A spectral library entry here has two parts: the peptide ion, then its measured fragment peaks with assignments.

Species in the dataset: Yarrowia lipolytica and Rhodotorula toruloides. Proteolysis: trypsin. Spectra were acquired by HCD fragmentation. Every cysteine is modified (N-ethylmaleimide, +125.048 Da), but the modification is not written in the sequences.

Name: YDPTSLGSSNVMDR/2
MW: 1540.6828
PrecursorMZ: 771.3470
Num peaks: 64
129.10 4
136.08 7 immonium Y
143.12 12
171.11 24
175.12 9 y1
178.31 6
181.10 5 PT-H2O internal
189.09 6 TS internal
199.11 14 PT internal
217.08 18
251.10 6 a2
268.13 15 PTS-H2O internal
270.15 7
279.10 5 b2
286.14 5 PTS internal
288.12 6
296.12 5
369.18 7
383.23 5
384.23 9
385.17 6
387.19 9
399.22 7 PTSL internal
421.19 6 y3
445.19 5
472.28 5
498.26 7
500.27 4
546.22 6 b5-H2O
565.96 4
614.29 7
623.30 11 y12-H2O^2+
632.31 97 y12^2+
634.30 5 y5
656.84 12
657.33 22
659.31 8 b6-H2O
677.32 9 b6
713.87 5
717.36 45
721.33 11 y6
799.92 4
808.36 16 y7
847.94 19
848.44 63
865.39 100 y8
896.95 4
905.46 5
905.96 26
929.43 15
962.50 16
978.48 35 y9
979.53 6
1027.53 5
1047.49 5 y10-H2O
1065.51 43 y10
1070.54 11
1071.04 17
1106.54 5
1166.55 21 y11
1176.54 9
1263.60 18 y12
1312.65 21
1313.66 37
Confidence: 99%

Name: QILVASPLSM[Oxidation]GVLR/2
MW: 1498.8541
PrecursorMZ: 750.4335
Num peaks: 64
116.28 3
120.08 4
129.07 4
136.07 3
169.13 4
175.12 6 y1
178.32 13
185.16 3 LV-CO internal
187.14 3
196.14 8
197.13 14
205.10 3
213.16 4 LV internal
214.13 3
214.15 42 a2
224.14 12 b2-H2O
225.12 4 b2-NH3
227.18 3 IL internal
242.15 35 b2
288.20 3 y2
299.17 4
337.22 15 b3-H2O
338.21 17 b3-NH3
341.22 3
355.23 37 b3
408.29 3
409.28 12
412.26 4
436.29 9 b4-H2O
437.27 18 b4-NH3
444.29 4 y4
444.75 7 y8^2+
454.30 10 b4
499.29 3
507.33 7 b5-H2O
508.31 10 b5-NH3
525.34 6 b5
594.36 6 b6-H2O
595.35 3 b6-NH3
612.37 4 b6
678.36 6 y6
709.43 11 b7
732.40 3
741.43 57 precursor-H2O^2+
791.44 4 y7
823.70 6
824.02 3
824.50 20 y8-CH4SO
888.50 73 y8
911.53 17 y9-CH4SO
957.53 4
975.53 70 y9
982.57 28 y10-CH4SO
1018.54 3
1028.56 5 y10-H2O
1046.56 100 y10
1081.64 14 y11-CH4SO
1136.99 3
1137.47 3
1145.63 50 y11
1194.72 18 y12-CH4SO
1235.54 3
1248.68 3
1258.72 52 y12
Confidence: 99%

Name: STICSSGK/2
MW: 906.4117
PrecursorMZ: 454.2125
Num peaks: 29
111.37 5
116.07 11
129.10 9 y1-H2O
136.07 12
143.08 19
144.20 5
147.11 7 y1
161.09 27 a2
178.32 20
179.97 6
185.09 7
187.14 8
189.09 23 b2
199.18 15
254.21 7
263.67 8
290.08 8
291.17 8 y3
315.87 9
341.21 27
360.17 14 y6^2+
378.20 20 y4
393.82 10
393.88 12
445.21 19 precursor-H2O^2+
471.85 19
606.25 74 y5
681.40 24
719.34 100 y6
Confidence: 99%

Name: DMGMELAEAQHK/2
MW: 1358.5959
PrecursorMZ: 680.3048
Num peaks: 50
110.07 12 immonium H
113.07 8
129.10 8 y1-H2O
130.09 8 y1-NH3
133.16 6
147.11 15 y1
151.37 6
156.08 7
161.07 16 MG-CO internal
164.88 7
171.08 37
175.12 10
178.33 16
189.07 10 MG internal
219.08 61 a2
225.10 7
242.69 8
247.07 33 b2
261.09 12 ME internal
266.16 12 y2-H2O
284.17 38 y2
299.00 8
304.10 94 b3
318.11 10 GME internal
359.14 9
395.20 8 y3-NH3
412.23 11 y3
423.08 9
435.14 22 b4
483.27 36 y4
488.17 9
494.22 12
528.76 13 y9^2+
530.23 12
557.27 28 y10^2+
564.18 18 b5
612.31 38 y5
619.96 9
622.80 9 y11^2+
683.35 86 y6
764.31 10
779.23 10
779.39 12
796.43 85 y7
907.45 21 y8-H2O
925.47 100 y8
1056.50 13 y9
1095.52 11 y10-H2O
1113.53 61 y10
1202.57 10
Confidence: 99%